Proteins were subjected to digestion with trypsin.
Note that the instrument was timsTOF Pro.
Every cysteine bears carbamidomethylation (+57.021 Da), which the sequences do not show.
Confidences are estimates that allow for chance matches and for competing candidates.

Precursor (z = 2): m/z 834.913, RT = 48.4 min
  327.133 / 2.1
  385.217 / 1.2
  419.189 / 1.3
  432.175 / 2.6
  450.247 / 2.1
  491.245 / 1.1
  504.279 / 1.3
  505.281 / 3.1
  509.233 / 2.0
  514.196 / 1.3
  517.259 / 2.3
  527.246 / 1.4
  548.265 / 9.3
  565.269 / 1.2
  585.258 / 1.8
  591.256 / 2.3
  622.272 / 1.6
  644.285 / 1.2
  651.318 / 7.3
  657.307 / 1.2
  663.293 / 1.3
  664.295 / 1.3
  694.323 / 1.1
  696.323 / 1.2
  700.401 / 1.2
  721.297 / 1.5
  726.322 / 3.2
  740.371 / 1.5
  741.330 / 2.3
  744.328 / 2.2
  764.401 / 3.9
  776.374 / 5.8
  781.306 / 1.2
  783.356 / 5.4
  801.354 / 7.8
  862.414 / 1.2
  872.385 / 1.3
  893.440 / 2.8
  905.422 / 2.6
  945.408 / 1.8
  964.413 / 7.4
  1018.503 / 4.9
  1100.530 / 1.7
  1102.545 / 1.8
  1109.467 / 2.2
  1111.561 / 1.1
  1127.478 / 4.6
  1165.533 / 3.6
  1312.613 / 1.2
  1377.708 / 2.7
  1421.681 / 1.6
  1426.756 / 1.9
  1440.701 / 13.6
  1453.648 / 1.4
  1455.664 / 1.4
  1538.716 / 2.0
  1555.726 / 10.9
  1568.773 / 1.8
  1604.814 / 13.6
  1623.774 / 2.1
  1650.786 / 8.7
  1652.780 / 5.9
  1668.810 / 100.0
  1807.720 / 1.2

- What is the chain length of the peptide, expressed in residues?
  Residues: 14.

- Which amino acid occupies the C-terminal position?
  Lysine, K.

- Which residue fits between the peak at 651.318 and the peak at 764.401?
  The two peaks differ by 113.083; this matches leucine or isoleucine (L/I), residue mass 113.084.

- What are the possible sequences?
  IDKFM[+15.9949]LELDGTENK
Reliability: almost certain, 99%

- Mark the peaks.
  1668.810  precursor
1440.701  y12
1555.726  y13
548.265  y5
651.318  b5
776.374  y7
1018.503  y9
764.401  b6
1165.533  y10
893.440  b7
905.422  y8
1538.716  y13-NH3
504.279  b4
663.293  y6
696.323  b12-NH3^2
700.401  b6-CH4SO
1312.613  y11
491.245  y4

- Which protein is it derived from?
  Beta-enolase (LOC113065773, A0A6P6M9W3, Carassius auratus), residues 90 to 103; number of other genes with the same peptide: 36.

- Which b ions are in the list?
  b4, b5, b6 and b7.